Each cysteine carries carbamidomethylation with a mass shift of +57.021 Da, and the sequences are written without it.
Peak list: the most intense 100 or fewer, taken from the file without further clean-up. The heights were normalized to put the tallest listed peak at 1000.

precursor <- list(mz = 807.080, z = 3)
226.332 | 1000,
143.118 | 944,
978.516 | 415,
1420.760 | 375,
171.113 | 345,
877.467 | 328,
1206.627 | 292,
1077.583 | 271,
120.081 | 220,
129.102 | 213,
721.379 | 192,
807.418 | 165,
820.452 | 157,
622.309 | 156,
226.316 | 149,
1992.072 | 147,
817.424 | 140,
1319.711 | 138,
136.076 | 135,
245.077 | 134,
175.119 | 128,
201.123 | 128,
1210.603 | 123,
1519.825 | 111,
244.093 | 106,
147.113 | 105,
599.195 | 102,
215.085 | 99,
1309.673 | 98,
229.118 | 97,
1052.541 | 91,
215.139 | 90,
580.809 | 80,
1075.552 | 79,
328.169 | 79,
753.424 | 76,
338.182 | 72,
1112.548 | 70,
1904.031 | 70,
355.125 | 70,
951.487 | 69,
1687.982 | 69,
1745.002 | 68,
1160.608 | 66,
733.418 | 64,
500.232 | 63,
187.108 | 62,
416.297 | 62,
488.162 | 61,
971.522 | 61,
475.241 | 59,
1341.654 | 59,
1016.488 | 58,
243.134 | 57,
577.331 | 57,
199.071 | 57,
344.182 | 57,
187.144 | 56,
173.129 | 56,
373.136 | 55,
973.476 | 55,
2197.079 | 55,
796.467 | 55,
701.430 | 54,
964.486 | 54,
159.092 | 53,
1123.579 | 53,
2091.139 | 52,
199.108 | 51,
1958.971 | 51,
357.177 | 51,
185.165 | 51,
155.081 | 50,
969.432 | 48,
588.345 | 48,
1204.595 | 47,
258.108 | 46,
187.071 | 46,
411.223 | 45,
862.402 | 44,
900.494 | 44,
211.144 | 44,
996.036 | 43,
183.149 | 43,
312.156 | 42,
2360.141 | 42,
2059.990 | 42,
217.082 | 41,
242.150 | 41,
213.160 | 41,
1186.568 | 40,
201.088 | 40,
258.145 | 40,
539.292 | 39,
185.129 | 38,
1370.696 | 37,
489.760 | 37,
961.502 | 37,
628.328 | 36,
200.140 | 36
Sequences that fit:
  GIEDEQDLVTLEVTGVVFHYR	high, 90%
PTMs: none | Chemical formula: C108H167N27O36 | Calculated mass: 2418.2067 Da | Intensity explained: 52% | Cleavages seen: 14 of 20 | Source protein: Neurocan core protein (Ncan, P55067) | Taxon: Rattus norvegicus | Order not fixed by the main ion series: G1-I2, E3-L8
Peak annotations: 175.119 -> y1, 338.182 -> y2, 475.241 -> y3, 622.309 -> y4, 721.379 -> y5, 820.452 -> y6, 877.467 -> y7, 978.516 -> y8, 489.760 -> y8(2+), 1077.583 -> y9, 539.292 -> y9(2+), 1206.627 -> y10, 1319.711 -> y11, 1420.760 -> y12, 1519.825 -> y13, 171.113 -> b2, 143.118 -> a2, 173.129 -> VT-CO internal, 185.165 -> LV-CO internal, 187.144 -> TL-CO internal, 201.123 -> VT internal, 213.160 -> LV internal, 215.139 -> TL internal, 217.082 -> ED-CO internal, 229.118 -> DL internal, 243.134 -> IE internal, 244.093 -> QD internal, 245.077 -> ED internal, 258.108 -> EQ internal, 258.145 -> VTG internal, 344.182 -> TLE internal, 355.125 -> DEQ-H2O internal, 357.177 -> QDL internal, 373.136 -> DEQ internal, 488.162 -> DEQD internal, 120.081 -> imm(F), 136.076 -> imm(Y)

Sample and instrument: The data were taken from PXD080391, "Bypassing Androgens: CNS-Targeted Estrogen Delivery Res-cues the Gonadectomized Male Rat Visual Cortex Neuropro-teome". The sample is from Rattus norvegicus. Peptides were produced with trypsin as the protease. Data acquired on Orbitrap Exploris 480.